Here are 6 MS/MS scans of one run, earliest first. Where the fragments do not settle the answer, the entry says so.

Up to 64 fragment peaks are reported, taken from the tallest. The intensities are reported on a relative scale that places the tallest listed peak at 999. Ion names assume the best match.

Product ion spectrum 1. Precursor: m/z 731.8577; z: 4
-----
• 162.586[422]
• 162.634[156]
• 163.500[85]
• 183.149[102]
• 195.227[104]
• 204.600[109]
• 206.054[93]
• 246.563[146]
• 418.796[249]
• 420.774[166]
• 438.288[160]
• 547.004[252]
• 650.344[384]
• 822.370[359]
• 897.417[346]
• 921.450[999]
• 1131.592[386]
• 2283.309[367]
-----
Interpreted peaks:
mz,ion
822.37,y7
921.45,y8 +V
1131.59,y10 +PL
897.42,b17 2+
Best hit: AAADATKVEEKPS(+79.97)SVTQPLVDSSKEEK
Confidence: 20%
Also possible: AAADATKVEEKPSS(+79.97)VTQPLVDSSKEEK (20%); AAADAT(+79.97)KVEEKPSSVTQPLVDSSKEEK (10%); AAADATKVEEKPSSVT(+79.97)QPLVDSSKEEK (5%)
Localization is not certain.

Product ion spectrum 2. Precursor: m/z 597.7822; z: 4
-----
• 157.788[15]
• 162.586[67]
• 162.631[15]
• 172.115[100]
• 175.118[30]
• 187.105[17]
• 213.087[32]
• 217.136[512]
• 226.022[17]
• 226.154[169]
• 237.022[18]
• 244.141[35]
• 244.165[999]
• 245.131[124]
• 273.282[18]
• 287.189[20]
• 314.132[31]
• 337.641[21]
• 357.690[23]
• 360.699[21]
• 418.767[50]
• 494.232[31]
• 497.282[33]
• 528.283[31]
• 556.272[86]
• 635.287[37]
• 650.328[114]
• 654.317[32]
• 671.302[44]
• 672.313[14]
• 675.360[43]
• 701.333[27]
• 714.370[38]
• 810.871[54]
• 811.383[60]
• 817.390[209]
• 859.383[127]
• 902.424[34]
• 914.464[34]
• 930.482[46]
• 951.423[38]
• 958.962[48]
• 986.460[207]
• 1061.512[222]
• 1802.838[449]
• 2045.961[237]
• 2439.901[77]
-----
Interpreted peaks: -
Best hit: no peptide assigned

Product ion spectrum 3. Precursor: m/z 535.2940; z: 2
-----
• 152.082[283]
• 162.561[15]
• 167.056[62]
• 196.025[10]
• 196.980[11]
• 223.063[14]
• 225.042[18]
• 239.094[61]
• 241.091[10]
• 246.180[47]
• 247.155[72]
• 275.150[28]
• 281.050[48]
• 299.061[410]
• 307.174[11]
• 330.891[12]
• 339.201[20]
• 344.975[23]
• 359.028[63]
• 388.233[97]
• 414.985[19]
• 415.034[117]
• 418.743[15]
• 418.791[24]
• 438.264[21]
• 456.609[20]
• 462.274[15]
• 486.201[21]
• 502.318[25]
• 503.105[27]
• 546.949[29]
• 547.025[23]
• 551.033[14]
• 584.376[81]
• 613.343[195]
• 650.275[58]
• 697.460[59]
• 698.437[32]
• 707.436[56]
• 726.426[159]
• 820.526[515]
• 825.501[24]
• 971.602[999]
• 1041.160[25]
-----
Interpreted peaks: -
Best hit: no confident match

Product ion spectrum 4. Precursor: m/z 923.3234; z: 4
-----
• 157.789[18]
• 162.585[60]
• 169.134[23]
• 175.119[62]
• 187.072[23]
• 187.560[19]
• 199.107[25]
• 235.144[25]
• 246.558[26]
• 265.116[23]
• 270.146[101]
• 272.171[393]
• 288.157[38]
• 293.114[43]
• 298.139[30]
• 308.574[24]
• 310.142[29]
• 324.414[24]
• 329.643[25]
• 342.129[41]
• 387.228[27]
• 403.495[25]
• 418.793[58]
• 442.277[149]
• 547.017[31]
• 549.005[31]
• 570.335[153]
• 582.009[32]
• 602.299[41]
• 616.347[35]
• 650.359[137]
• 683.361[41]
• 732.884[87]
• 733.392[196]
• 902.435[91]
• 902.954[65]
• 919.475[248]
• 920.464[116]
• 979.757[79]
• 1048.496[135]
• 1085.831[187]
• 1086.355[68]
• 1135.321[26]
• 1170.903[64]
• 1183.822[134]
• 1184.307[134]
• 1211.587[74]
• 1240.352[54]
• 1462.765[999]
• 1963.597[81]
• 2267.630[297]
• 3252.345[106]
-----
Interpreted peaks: -
Best hit: not identified

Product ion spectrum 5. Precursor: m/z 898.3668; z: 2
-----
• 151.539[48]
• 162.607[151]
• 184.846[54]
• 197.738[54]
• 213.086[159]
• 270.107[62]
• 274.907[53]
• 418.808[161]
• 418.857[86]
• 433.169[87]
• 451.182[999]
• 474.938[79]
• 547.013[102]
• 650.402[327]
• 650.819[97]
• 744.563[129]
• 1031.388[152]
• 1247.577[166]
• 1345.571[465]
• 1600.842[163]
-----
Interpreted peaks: -
Best hit: unknown

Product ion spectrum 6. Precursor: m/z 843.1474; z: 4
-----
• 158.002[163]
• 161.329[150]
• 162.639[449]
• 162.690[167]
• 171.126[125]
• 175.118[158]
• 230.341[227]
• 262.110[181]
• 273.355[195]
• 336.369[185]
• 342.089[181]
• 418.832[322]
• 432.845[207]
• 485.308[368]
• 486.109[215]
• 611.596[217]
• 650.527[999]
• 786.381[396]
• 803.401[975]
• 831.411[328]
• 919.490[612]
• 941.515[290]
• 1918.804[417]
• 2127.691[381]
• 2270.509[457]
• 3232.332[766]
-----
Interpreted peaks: -
Best hit: no confident match

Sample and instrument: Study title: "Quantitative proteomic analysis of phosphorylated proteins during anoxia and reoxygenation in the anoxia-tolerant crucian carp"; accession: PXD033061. The analysed material came from Carassius carassius. The study asks how protein phosphorylation in the brain and liver of the anoxia-tolerant crucian carp changes during anoxia and reoxygenation. Fish were kept 5 days in normoxia, 5 days in anoxia, or 5 days in anoxia followed by 1 day of reoxygenation, and phosphopeptides were quantified label-free. This deposit holds only brain runs. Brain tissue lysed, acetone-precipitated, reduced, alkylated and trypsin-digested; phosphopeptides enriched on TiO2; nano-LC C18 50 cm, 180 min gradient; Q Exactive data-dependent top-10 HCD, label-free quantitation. The sample: material: brain; extract: phosphopeptides (TiO2 enrichment). Proteins were proteolysed with trypsin. The instrument in this experiment was Q Exactive.